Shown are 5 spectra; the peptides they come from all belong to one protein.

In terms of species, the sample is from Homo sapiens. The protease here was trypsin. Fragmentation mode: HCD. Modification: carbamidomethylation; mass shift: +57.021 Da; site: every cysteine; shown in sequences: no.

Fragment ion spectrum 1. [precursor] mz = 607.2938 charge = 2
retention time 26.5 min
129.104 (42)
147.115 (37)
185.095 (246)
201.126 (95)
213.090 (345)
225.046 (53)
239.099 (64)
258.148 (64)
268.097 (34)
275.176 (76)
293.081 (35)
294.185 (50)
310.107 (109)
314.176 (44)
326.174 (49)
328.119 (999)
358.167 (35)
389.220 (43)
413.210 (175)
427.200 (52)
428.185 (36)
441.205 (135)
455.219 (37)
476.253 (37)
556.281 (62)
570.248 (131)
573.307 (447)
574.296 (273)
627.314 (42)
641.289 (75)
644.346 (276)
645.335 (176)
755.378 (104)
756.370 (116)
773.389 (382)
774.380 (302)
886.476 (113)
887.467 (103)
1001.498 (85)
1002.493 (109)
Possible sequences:
#1 DPDIEAPSNQK, 0.99
Labelled peaks: 147.115 is y1, 275.176 is y2, 389.220 is y3, 476.253 is y4, 573.307 is y5, 644.346 is y6, 773.389 is y7, 886.476 is y8, 1001.498 is y9, 213.090 is b2, 328.119 is b3, 441.205 is b4, 570.248 is b5, 641.289 is b6, 129.104 is y1-H2O, 258.148 is y2-NH3, 556.281 is y5-NH3, 627.314 is y6-NH3, 755.378 is y7-H2O, 756.370 is y7-NH3, 310.107 is b3-H2O, 185.095 is a2, 413.210 is a4, 314.176 is int(IEA), 326.174 is int(PDI), 358.167 is int(DIE), 427.200 is int(PSNQ), 455.219 is int(PDIE)

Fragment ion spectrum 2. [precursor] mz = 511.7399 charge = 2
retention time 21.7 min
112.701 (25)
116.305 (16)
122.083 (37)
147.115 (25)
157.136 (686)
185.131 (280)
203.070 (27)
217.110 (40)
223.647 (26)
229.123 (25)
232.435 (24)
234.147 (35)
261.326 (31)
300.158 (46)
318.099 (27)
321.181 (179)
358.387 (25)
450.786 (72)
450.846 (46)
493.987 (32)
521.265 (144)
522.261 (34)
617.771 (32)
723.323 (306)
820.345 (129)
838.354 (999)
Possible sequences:
#1 ALDSDAESSK, 0.99
Labelled peaks: 147.115 is y1, 234.147 is y2, 321.181 is y3, 521.265 is y5, 723.323 is y7, 838.354 is y8, 185.131 is b2, 300.158 is b3, 820.345 is y8-H2O, 157.136 is a2, 203.070 is int(DS), 229.123 is int(LD), 318.099 is int(DSD)

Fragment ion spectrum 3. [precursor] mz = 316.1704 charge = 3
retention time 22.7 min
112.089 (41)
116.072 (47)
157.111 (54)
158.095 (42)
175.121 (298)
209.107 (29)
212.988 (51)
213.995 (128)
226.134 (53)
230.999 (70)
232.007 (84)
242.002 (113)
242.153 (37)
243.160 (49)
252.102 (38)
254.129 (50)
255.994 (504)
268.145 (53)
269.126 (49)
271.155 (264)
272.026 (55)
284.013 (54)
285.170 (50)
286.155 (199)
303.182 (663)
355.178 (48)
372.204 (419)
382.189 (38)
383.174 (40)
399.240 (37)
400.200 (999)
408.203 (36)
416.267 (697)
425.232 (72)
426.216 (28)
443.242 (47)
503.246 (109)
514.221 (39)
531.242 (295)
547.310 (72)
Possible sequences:
#1 RNEMIQR, 0.99
Labelled peaks: 175.121 is y1, 303.182 is y2, 416.267 is y3, 547.310 is y4, 271.155 is b2, 400.200 is b3, 531.242 is b4, 157.111 is y1-H2O, 158.095 is y1-NH3, 285.170 is y2-H2O, 286.155 is y2-NH3, 399.240 is y3-NH3, 254.129 is b2-NH3, 382.189 is b3-H2O, 383.174 is b3-NH3, 514.221 is b4-NH3, 243.160 is a2, 372.204 is a3, 503.246 is a4, 242.153 is int(IQ), 112.089 is immonium R-NH3

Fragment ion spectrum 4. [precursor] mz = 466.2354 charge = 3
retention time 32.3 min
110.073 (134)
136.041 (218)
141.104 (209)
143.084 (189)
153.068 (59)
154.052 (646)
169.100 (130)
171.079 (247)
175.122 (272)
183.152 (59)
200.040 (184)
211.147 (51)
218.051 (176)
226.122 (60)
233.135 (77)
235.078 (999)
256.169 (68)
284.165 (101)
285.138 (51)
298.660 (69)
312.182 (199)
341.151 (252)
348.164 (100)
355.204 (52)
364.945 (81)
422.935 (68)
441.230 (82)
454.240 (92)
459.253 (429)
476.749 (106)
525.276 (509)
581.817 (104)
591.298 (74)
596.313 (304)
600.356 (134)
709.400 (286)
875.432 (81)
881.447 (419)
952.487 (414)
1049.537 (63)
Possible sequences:
#1 SM[Oxidation]LPAGDLHFHR, 0.99
Labelled peaks: 175.122 is y1, 312.182 is y2, 459.253 is y3, 596.313 is y4, 298.660 is y4 2+, 709.400 is y5, 355.204 is y5 2+, 881.447 is y7, 441.230 is y7 2+, 952.487 is y8, 476.749 is y8 2+, 1049.537 is y9, 525.276 is y9 2+, 581.817 is y10 2+, 235.078 is b2, 348.164 is b3, 171.079 is b2-CH4SO, 284.165 is b3-CH4SO, 141.104 is int(PA-CO), 169.100 is int(PA), 183.152 is int(LP-CO), 211.147 is int(LP), 226.122 is int(PAG), 285.138 is int(HF), 341.151 is int(PAGD), 591.298 is int(PAGDLH), 110.073 is immonium H

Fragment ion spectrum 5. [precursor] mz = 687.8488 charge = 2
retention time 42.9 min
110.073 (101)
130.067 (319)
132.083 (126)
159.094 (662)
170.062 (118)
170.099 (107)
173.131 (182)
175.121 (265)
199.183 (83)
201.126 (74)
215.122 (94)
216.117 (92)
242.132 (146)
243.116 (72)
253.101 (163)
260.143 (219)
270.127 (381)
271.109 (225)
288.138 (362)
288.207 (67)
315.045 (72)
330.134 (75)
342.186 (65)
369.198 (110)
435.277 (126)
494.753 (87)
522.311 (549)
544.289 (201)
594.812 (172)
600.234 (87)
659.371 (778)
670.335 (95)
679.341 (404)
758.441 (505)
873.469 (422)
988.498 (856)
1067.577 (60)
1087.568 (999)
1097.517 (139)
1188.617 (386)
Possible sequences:
#1 WTVDDVHSFIR, 0.99
Labelled peaks: 175.121 is y1, 288.207 is y2, 435.277 is y3, 522.311 is y4, 659.371 is y5, 758.441 is y6, 873.469 is y7, 988.498 is y8, 494.753 is y8 2+, 1087.568 is y9, 544.289 is y9 2+, 1188.617 is y10, 594.812 is y10 2+, 288.138 is b2, 270.127 is b2-H2O, 369.198 is b3-H2O, 260.143 is a2, 679.341 is p-NH3 2+, 173.131 is int(TV-CO), 201.126 is int(TV), 330.134 is int(VDD), 110.073 is immonium H, 159.094 is immonium W

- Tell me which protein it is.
  Sterile alpha motif domain-containing protein 7 (SAMD7, Q7Z3H4).

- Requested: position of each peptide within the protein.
  RNEMIQR (86-92), SMLPAGDLHFHR (143-154), ALDSDAESSK (193-202), DPDIEAPSNQK (226-236), WTVDDVHSFIR (327-337).

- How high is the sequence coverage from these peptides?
  Of the 446 residues in the protein, the peptides cover 51, or 11%.